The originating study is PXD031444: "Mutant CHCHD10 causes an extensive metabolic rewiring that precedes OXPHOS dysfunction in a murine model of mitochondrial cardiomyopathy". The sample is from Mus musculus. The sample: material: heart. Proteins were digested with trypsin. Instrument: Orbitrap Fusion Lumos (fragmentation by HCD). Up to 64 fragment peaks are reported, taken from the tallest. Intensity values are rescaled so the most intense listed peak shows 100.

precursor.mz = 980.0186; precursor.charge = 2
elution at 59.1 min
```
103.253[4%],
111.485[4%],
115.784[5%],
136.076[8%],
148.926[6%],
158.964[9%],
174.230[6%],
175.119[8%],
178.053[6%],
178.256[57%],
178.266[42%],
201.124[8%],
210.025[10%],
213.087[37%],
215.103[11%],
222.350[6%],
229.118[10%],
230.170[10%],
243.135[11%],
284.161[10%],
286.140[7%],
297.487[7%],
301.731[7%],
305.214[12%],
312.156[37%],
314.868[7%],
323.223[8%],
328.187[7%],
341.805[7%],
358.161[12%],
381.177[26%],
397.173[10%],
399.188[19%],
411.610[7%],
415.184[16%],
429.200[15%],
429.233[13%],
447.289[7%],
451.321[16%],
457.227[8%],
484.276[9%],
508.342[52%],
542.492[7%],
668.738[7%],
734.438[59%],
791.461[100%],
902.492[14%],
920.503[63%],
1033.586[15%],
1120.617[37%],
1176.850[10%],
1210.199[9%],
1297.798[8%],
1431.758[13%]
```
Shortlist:
1) VDIEAPDVSIEGPEGK[TMTpro] - 0.99
Mods: a TMTpro tag on K16 | Formula: C79[13C]7H140N18[15N]2O31 | Error: +2.9 ppm | Matched intensity: 62% | Protein: AHNAK nucleoprotein (Ahnak, E9Q616) | Location: 1413-1428
Explained peaks: int SI (201.124), int PD (213.087), b(2) (215.103), int DI (229.118), int IE (243.135), cleaved tag (305.214), int PDV (312.156), b(3) (328.187), int DIE (358.161), int PDVS (399.188), int DIEA (429.200), a(4) (429.233), y(1) (451.321), b(4) (457.227), y(2) (508.342), y(4) (734.438), y(5) (791.461), y(6)-H2O (902.492), y(6) (920.503), y(7) (1033.586), y(8) (1120.617), y(11) (1431.758)